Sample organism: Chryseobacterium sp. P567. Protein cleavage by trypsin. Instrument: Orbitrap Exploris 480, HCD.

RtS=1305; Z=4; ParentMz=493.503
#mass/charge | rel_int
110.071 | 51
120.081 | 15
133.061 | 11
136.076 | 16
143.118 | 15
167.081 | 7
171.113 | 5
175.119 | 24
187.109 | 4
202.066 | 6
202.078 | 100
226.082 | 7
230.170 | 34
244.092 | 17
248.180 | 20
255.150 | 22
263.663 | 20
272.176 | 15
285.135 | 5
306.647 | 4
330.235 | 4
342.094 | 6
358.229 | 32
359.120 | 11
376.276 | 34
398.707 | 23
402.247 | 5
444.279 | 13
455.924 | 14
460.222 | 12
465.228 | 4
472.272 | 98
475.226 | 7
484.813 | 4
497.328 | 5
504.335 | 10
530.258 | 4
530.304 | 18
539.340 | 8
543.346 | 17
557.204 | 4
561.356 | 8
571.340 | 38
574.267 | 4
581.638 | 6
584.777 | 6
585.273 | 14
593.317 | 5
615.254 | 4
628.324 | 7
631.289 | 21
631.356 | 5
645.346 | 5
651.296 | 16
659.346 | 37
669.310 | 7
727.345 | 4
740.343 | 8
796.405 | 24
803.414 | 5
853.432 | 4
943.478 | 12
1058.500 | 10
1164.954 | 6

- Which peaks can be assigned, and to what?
  175.12 y1 +R
402.25 y3 +NI
530.30 y4 +Q
659.35 y5 +E
796.41 y6 +H
398.71 y6²⁺
943.48 y7 +F
1058.50 y8 +D
651.30 y10²⁺ +DQ
358.23 b1 +[TMT6plex]-Q
472.27 b2 +N
571.34 b3 +V
584.78 y9-H2O²⁺
585.27 y9-NH3²⁺
330.24 a1
444.28 a2
543.35 a3
244.09 internal DQ
285.14 internal FH
359.12 internal DQD
110.07 immonium H
120.08 immonium F
230.17 cleaved tag

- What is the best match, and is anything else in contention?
  - [TMT6plex]-QNVVDQDFHEQNIR, 0.99